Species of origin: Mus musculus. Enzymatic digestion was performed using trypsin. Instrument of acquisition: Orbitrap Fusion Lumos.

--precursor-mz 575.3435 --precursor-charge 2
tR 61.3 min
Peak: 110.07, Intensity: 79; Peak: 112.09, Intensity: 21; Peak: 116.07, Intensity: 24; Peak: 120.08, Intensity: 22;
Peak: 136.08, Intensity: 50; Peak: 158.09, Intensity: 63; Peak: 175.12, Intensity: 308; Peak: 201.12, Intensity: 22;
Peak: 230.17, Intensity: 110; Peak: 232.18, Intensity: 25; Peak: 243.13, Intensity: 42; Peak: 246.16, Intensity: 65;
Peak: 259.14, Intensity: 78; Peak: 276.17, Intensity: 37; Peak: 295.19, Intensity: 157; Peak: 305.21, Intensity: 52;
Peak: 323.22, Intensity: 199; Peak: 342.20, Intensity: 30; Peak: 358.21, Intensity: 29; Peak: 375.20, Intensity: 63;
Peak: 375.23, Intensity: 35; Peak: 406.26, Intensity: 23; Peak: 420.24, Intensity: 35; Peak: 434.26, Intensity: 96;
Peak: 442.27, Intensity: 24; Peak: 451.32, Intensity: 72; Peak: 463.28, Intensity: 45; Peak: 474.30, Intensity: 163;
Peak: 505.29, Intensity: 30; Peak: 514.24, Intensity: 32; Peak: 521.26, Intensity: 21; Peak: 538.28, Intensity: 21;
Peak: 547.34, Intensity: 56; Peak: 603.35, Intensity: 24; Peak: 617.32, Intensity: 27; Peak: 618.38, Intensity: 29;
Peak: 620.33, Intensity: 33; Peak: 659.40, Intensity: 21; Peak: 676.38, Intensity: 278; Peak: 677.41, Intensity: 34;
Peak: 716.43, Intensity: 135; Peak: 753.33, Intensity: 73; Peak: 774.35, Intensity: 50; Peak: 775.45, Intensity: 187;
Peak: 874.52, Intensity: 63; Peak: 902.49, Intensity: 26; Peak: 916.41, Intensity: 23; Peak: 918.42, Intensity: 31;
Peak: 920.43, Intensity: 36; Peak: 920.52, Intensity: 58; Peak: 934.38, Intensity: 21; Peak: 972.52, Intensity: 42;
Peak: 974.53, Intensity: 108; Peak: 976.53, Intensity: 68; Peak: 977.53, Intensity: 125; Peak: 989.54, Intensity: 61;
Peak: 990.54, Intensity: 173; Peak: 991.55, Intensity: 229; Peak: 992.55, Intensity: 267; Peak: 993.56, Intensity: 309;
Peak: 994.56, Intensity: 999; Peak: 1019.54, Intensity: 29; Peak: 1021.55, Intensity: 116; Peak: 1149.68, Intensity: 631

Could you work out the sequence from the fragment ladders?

The neutral mass is 1148.672 Da for the 2+ precursor at m/z 575.3435.

y ladder, read from the C-terminal end, beginning with water plus a proton (19.018):
y1 175.12: +156.10 = R
y2 276.17: +101.05 = T
y3 375.23: +99.06 = V
y4 474.30: +99.07 = V
y5 603.35: +129.05 = E
y6 716.43: +113.08 = L/I
From the last y ion to the whole peptide (MH+): 433.25 = E with the terminal +304.21

b-ion ladder, read starting at the N-terminus, from a single proton (1.007):
b1 434.26: +433.25 = E with the terminal +304.21
b2 547.34: +113.08 = L/I
b3 676.38: +129.04 = E
b4 775.45: +99.07 = V
b5 874.52: +99.07 = V
What is left from the last b ion to MH+ less water: 257.15 = possibly R + T (order not shown)

[TMTpro]-ELEVVTR matches; calculated mass 1148.673 Da. Note that the steps do not separate L from I.

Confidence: 99%
Fragment matches:
ion	m/z
y1 +R	175.12
y2 +T	276.17
y3 +V	375.23
y4 +V	474.30
y5 +E	603.35
y6 +L	716.43
b1 +[TMTpro]-E	434.26
b2 +L	547.34
b3 +E	676.38
b4 +V	775.45
b5 +V	874.52
y1-NH3	158.09
y2-NH3	259.14
y3-NH3	358.21
a1	406.26
parent	1149.68
internal-LEV	342.20
immonium R-NH3	112.09
cleaved tag	305.21